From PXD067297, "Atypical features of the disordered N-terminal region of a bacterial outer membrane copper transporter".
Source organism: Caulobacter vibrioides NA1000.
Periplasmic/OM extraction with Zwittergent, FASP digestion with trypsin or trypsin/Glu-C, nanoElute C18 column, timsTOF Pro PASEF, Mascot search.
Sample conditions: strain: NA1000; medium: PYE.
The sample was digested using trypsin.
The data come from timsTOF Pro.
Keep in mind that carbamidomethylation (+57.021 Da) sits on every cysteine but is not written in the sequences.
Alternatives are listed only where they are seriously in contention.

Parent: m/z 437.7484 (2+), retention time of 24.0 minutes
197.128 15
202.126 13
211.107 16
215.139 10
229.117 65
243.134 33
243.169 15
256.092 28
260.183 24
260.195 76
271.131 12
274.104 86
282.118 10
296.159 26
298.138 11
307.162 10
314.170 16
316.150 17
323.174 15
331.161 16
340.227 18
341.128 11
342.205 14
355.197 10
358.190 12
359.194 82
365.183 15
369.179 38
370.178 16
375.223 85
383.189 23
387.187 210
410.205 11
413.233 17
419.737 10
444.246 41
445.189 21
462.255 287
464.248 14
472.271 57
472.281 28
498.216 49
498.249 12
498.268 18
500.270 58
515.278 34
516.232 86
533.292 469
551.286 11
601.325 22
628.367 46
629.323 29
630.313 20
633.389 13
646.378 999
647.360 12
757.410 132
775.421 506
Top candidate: VELASDLK
ID confidence: high
Also possible: -
Mods: none; Formula: C38H67N9O14; Monoisotopic mass: 873.4807 Da; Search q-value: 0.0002; Measured neutral mass: 873.482 Da
Ions assigned: 260.195 (y2+), 375.223 (y3+), 462.255 (y4+), 533.292 (y5+), 646.378 (y6+), 775.421 (y7+), 229.117 (b2+), 342.205 (b3+), 413.233 (b4+), 500.270 (b5+), 243.169 (y2-NH3+), 358.190 (y3-NH3+), 444.246 (y4-H2O+), 515.278 (y5-H2O+), 628.367 (y6-H2O+), 757.410 (y7-H2O+), 211.107 (b2-H2O+), 215.139 (int EL-CO), 243.134 (int EL), 256.092 (int ASD-H2O), 274.104 (int ASD), 296.159 (int ELA-H2O), 298.138 (int SDL-H2O), 314.170 (int ELA), 316.150 (int SDL), 387.187 (int LASD)